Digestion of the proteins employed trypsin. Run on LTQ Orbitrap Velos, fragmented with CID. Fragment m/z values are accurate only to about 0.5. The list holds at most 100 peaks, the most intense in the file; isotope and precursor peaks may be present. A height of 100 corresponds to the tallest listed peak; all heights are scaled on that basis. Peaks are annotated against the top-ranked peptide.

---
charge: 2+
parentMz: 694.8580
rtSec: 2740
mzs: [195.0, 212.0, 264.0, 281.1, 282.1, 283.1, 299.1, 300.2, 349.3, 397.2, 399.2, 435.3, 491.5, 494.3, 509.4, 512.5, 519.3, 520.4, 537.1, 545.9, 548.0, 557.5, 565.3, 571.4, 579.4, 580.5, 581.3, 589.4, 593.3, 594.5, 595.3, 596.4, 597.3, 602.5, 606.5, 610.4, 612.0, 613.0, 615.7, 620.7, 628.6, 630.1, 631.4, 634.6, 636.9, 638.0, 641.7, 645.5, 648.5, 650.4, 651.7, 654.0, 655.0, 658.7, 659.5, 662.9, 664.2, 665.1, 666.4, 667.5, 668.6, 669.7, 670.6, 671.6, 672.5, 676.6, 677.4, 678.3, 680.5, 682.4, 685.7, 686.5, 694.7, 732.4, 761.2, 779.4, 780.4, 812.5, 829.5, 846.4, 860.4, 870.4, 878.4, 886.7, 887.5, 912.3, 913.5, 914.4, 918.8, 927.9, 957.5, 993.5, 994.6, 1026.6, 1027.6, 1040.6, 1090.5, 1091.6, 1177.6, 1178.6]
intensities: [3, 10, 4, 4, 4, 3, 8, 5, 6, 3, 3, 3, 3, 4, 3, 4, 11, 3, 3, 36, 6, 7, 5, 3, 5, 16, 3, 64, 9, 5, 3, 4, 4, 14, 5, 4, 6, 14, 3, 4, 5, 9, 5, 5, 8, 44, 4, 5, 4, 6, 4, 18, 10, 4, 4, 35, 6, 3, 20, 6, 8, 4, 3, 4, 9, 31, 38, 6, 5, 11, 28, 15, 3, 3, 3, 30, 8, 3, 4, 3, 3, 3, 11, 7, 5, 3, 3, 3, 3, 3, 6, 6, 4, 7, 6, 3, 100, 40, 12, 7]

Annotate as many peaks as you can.
* 1090.5 = y10
* 589.4 = y11++
* 638.0 = y12++
* 1091.6 = y10 isotope
* 545.9 = y10++
* 779.4 = y7
* 685.7 = p-H2O++
* 666.4 = y6
* 1177.6 = y11
* 878.4 = y8
* 519.3 = y5
* 212.0 = b2
* 780.4 = y7 isotope
* 299.1 = b3
* 1178.6 = y11 isotope
* 667.5 = y6 isotope
* 349.3 = y3
* 993.5 = y9
* 282.1 = b3-NH3
* 281.1 = b3-H2O
* 994.6 = y9 isotope
* 870.4 = b8
* 1040.6 = b10
* 860.4 = y8-H2O
* 520.4 = y5 isotope
* 195.0 = b2-NH3

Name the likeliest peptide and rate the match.
1) NPSPDVIM[+15.9949]GLTTK [confident, 99%]

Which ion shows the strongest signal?
The ion observed at m/z 1090.5 is y10. It represents the last 10 residues (PDVIMGLTTK), charge 1+.

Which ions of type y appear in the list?
y3, y5, y6, y7, y8, y9, y10, y11 and y12.

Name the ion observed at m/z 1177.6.
You are looking at y11 at m/z 1177.6, which corresponds to the last 11 residues (SPDVIMGLTTK), charge 1+.

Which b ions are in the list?
b2, b3, b8 and b10.